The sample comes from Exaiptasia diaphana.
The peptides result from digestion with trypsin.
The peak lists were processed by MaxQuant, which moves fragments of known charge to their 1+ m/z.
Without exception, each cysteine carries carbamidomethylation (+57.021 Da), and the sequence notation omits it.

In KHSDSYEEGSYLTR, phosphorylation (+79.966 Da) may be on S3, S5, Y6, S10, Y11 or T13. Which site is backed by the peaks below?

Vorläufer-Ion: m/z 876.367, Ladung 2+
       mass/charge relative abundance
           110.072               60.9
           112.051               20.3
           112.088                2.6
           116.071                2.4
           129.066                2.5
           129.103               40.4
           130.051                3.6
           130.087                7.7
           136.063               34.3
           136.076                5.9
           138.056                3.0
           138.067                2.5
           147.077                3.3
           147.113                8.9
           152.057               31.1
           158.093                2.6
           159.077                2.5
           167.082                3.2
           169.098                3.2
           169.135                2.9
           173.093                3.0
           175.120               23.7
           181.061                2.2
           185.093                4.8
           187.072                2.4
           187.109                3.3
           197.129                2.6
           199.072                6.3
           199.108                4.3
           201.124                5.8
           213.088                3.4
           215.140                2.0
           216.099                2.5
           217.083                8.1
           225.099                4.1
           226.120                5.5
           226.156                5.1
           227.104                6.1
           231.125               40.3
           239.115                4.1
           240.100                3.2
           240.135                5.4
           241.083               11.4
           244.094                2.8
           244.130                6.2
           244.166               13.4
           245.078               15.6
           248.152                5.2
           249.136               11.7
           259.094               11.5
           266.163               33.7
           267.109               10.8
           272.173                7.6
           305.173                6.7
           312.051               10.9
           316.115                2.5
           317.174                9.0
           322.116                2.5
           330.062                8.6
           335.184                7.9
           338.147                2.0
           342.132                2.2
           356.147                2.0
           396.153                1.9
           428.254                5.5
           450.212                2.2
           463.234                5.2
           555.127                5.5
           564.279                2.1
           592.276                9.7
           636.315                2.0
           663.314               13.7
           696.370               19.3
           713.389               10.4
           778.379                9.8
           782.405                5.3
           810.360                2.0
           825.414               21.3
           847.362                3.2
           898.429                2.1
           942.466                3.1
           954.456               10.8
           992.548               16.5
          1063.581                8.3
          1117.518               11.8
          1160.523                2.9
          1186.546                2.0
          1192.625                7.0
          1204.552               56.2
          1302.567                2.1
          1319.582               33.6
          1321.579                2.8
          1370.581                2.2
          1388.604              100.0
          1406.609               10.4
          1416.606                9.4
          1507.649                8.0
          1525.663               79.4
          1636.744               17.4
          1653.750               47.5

With the modification on S3 there is a fit to y10 at 1204.552 and y11 at 1319.582; with it on S5 there is not. Modification at S3 explains y9 at 1117.518, y10 at 1204.552 and y11 at 1319.582; modification at Y6 does not. The assignment to S3 agrees with y7 at 825.414, y10 at 1204.552 and y11 at 1319.582, while the assignment to S10 does not. With the modification at S3, the peptide reads KHS[+79.9663]DSYEEGSYLTR.

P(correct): 0.99
Ions assigned: 175.120 = y1, 696.370 = y6, 825.414 = y7, 954.456 = y8, 1117.518 = y9, 1204.552 = y10, 1319.582 = y11, 266.163 = b2, 158.093 = y1-NH3, 1186.546 = y10-H2O, 1388.604 = y12-H3PO4, 1525.663 = y13-H3PO4, 248.152 = b2-H2O, 249.136 = b2-NH3, 335.184 = b3-H3PO4, 450.212 = b4-H3PO4, 159.077 = EG-CO internal, 187.072 = EG internal, 197.129 = LT-H2O internal, 215.140 = LT internal, 241.083 = EE-H2O internal, 259.094 = EE internal, 316.115 = EEG internal, 110.072 = immonium H, 112.088 = immonium R-NH3, 136.076 = immonium Y